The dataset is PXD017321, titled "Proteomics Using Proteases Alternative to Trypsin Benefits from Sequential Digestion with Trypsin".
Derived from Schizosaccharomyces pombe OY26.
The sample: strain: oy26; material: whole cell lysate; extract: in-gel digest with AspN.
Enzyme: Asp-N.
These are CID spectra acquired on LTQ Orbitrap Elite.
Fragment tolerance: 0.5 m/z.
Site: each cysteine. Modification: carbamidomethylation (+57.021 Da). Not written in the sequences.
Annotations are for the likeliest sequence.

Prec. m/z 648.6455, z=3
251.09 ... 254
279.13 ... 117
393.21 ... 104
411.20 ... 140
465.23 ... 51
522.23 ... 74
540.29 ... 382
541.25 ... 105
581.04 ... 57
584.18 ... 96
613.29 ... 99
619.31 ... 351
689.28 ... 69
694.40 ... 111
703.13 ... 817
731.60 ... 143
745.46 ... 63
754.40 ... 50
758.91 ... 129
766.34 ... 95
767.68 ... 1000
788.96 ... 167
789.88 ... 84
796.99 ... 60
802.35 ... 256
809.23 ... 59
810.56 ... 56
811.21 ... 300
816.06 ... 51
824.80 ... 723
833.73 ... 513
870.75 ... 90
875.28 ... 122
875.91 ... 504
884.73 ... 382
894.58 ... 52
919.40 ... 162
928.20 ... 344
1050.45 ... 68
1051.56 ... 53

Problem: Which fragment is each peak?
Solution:
411.20 → y4
540.29 → y5
766.34 → y7
894.58 → y8
833.73 → y16++
279.13 → b2
465.23 → b4
809.23 → b8
1050.45 → b10
703.13 → b13++
767.68 → b14++
811.21 → b15++
884.73 → b16++
928.20 → b17++
393.21 → y4-H2O
522.23 → y5-H2O
731.60 → y14-H2O++
251.09 → a2
802.35 → b15-NH3++ or b15-H2O++
919.40 → b17-NH3++ or b17-H2O++
541.25 → y5 M+1
1051.56 → b10 M+1

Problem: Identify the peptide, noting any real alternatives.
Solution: DYGEDSAALQKLLESFSA
Estimated confidence: almost certain, 99%
Close rivals: nothing close

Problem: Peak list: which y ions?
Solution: y4, y5, y7, y8 and y16.